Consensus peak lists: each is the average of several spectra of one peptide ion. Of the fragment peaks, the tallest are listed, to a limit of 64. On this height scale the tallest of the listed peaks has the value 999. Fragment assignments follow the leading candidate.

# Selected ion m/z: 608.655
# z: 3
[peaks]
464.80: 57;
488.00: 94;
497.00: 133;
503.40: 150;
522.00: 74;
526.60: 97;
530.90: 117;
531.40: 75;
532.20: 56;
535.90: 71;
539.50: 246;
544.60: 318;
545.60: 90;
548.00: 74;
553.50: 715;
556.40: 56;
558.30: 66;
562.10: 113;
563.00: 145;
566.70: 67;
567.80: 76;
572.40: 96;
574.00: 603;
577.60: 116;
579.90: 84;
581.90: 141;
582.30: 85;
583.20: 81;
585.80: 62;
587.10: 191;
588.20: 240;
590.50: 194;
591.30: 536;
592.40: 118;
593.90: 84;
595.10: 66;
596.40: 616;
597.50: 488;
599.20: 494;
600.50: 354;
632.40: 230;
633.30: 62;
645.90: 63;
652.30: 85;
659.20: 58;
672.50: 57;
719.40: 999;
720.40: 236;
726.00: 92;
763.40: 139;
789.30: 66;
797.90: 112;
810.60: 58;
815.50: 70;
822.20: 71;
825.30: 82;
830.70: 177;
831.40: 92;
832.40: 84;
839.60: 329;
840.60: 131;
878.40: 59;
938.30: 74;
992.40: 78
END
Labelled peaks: y6 719.40, b11^2+ 553.50, b16^2+ 839.60, y6 iso1 720.40, y5 632.40, y4 503.40, b8 763.40, b10^2+ 497.00, b10-H2O^2+ 488.00, b14^2+ 726.00, y9^2+ 531.40, y7-NH3 815.50, y5 iso1 633.30, b9 878.40
Rank 1: TALHLAGVDNLSEEQVK
Confidence in the match: secure, 99%
Also possible: none close
Modifications: none
Monoisotopic mass: 1822.9425 Da
Explained intensity: 31%
Backbone bonds with an ion: 8 of 16
Order not fixed by the main ion series: T1-V8, Q15-V16

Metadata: The sample comes from Schizosaccharomyces pombe. Precursor fragmentation: CID. Fragment tolerance: 0.5 m/z.